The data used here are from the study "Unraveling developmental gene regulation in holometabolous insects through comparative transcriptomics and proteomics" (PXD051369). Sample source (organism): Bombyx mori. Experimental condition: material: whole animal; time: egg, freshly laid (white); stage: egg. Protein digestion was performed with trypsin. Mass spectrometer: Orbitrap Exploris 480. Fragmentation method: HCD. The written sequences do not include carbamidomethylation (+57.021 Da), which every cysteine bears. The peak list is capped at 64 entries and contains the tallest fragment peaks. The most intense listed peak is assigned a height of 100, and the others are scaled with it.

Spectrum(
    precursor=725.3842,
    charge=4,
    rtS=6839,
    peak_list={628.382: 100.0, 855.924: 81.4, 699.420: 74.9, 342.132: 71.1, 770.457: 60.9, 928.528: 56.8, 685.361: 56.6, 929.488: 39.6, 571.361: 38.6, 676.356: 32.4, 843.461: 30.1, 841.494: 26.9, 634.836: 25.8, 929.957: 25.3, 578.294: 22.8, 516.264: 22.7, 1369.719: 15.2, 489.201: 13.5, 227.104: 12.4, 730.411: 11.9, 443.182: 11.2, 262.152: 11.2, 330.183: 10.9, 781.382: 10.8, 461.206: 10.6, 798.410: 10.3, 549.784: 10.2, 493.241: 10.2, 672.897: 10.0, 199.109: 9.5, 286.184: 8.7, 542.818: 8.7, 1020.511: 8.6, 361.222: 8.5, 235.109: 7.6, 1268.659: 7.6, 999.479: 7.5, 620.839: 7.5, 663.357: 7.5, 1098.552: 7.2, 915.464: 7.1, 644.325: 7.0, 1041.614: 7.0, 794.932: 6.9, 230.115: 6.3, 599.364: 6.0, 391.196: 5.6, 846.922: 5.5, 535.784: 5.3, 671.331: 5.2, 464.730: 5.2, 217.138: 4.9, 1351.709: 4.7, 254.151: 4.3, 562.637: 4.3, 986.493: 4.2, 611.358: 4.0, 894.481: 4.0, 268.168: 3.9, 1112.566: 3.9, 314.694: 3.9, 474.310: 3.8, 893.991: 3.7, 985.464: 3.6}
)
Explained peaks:
m/z 262.152: y2 +SR
m/z 361.222: y3 +V
m/z 474.310: y4 +L
m/z 571.361: y5 +P
m/z 286.184: y5++
m/z 628.382: y6 +G
m/z 314.694: y6++
m/z 699.420: y7 +A
m/z 770.457: y8 +A
m/z 841.494: y9 +A
m/z 928.528: y10 +S
m/z 1041.614: y11 +L
m/z 516.264: b4
m/z 644.325: b5 +Q
m/z 781.382: b6 +H
m/z 391.196: b6++
m/z 464.730: b7++ +F
m/z 493.241: b8++ +G
m/z 1098.552: b9 +L
m/z 549.784: b9++
m/z 578.294: b10++ +G
m/z 1268.659: b11 +L
m/z 634.836: b11++
m/z 1369.719: b12 +T
m/z 685.361: b12++
m/z 798.410: b14++ +PE
m/z 855.924: b15++ +D
m/z 611.358: y6-NH3
m/z 1351.709: b12-H2O
m/z 676.356: b12-H2O++
m/z 846.922: b15-H2O++
m/z 1020.511: b18-H2O++
m/z 199.109: int TP
m/z 227.104: int PE
m/z 230.115: int SAA
m/z 268.168: int GPL
m/z 342.132: int PED
m/z 443.182: int TPED
m/z 489.201: int PEDF
Peptide: RLMDQHFGLGLTPEDFLSAAAGPLVSR, firm
Modifications: none | Monoisotopic mass: 2897.4858 Da | Matched intensity: 79% | Bond coverage: 21 of 26 | Organism: Bombyx mori | Precursor neutral mass: 2897.508 Da | Order taken from the database: R1-D4, P13-E14, S26-R27